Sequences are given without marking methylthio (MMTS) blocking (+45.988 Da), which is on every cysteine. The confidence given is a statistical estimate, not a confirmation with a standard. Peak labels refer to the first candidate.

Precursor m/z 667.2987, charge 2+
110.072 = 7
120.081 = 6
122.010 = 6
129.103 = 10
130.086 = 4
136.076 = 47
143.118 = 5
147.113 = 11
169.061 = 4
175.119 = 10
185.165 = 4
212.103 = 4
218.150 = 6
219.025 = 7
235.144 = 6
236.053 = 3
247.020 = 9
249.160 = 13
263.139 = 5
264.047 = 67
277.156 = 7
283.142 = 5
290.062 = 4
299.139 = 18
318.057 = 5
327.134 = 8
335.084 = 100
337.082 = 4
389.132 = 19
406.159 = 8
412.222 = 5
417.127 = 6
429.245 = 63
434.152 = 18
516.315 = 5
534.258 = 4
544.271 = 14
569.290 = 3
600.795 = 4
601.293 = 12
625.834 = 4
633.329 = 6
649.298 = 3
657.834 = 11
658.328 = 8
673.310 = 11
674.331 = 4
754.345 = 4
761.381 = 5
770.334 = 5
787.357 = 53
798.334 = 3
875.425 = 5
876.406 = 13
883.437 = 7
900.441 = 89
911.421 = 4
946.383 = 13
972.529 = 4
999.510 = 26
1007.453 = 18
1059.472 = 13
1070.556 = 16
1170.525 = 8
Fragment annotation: 147.113: y1 +K; 218.150: y2 +A; 429.245: y4 +PN; 544.271: y5 +D; 673.310: y6 +E; 787.357: y7 +N; 900.441: y8 +I; 999.510: y9 +V; 1070.556: y10 +A; 264.047: b2 +CN; 335.084: b3 +A; 434.152: b4 +V; 129.103: y1-18; 130.086: y1-17; 412.222: y4-17; 770.334: y7-17; 247.020: b2-17; 318.057: b3-17; 417.127: b4-17; 122.010: a1; 236.053: a2; 406.159: a4; 212.103: int PN; 283.142: int PNA
Proposed peptide: CNAVINEDPNAK
Confidence: 99%
Chemical formula: C53H88N16O20S2
Theoretical neutral mass: 1332.5802 Da
Share of listed intensity explained: 62%
Measured neutral mass: 1332.583 Da
Residues the ladder does not order: C1-N2, P9-N10

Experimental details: Sample source (organism): Rattus norvegicus. Peptides were produced with trypsin as the protease. Tandem mass spectra were obtained on Orbitrap Exploris 480 by means of HCD fragmentation.